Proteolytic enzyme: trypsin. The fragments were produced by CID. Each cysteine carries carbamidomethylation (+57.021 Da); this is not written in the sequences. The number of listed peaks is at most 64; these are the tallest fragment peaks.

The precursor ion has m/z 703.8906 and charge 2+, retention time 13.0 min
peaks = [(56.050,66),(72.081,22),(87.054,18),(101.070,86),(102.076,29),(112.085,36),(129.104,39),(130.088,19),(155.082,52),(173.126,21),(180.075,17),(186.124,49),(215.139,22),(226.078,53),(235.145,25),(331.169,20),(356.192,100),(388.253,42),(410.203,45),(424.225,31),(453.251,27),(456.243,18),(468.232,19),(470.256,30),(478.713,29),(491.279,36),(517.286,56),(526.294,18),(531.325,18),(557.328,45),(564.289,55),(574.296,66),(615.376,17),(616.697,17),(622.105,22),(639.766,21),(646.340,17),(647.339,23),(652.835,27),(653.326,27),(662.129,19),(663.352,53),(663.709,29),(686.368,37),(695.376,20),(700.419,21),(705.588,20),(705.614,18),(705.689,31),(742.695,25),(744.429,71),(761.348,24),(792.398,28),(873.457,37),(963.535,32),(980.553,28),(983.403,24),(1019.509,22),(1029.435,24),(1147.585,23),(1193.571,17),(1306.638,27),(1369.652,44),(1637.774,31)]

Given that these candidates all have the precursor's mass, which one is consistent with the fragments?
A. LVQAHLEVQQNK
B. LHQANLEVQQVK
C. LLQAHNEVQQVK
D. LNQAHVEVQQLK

Chosen: D (LNQAHVEVQQLK).

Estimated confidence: confident
Ion assignments: 72.08 is imm(V), 101.07 is imm(Q), 129.10 is y1-H2O, 130.09 is y1-NH3, 356.19 is b3, 388.25 is y3, 410.20 is b4-NH3, 456.24 is int. VEVQ, 517.29 is y9-H2O 2+, 526.29 is y9 2+, 564.29 is b5, 574.30 is b10 2+, 615.38 is y5, 646.34 is b6-NH3, 647.34 is y11 2+, 663.35 is b6, 695.38 is precursor-NH3 2+, 744.43 is y6, 792.40 is b7, 873.46 is b8-H2O, 963.54 is y8-NH3, 980.55 is y8, 1019.51 is b9, 1147.59 is b10